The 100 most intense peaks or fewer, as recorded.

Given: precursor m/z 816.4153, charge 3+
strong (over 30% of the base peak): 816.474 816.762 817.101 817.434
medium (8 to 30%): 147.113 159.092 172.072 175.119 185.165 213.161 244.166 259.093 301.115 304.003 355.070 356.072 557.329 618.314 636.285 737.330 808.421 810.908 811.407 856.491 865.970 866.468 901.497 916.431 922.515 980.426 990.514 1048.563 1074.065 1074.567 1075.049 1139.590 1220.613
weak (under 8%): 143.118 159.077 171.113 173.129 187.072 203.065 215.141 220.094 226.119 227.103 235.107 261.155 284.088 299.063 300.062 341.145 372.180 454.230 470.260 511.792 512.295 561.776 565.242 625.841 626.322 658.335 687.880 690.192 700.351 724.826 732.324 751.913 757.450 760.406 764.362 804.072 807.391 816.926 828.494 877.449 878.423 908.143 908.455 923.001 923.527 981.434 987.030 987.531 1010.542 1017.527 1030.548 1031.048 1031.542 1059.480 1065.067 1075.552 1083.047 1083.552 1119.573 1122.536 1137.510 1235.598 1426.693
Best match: NGESSELDLQGIRIDSDISGTLK
Probability: 99%
PTMs: none
Molecular formula: C101H171N29O41
Theoretical neutral mass: 2446.2187 Da
Mass error: +2.2 ppm
Explained intensity: 16%
Backbone bonds with an ion: 10 of 22
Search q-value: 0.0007
Taxon: Bos taurus
Measured neutral mass: 2446.224 Da
Stretches of unproven order: N1-G2, D8-L9, G11-R13, I14-L22
Peak identities: 147.113 y(1), 1048.563 y(10), 687.880 y(13)^2, 751.913 y(14)^2, 865.970 y(16)^2, 922.515 y(17)^2, 987.030 y(18)^2, 1030.548 y(19)^2, 1074.065 y(20)^2, 172.072 b(2), 301.115 b(3), 700.351 b(13)^2, 1065.067 y(20)-H2O^2, 284.088 b(3)-NH3, 866.468 y(16)^2+i, 987.531 y(18)^2+i, 1031.048 y(19)^2+i, 1031.542 y(19)^2+2i, 1074.567 y(20)^2+i

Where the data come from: Organism: Bos taurus. Conditions of this sample: material: testes parenchyma. Digestion enzyme: trypsin. Peptides were fragmented with HCD and the spectra were recorded on Q Exactive.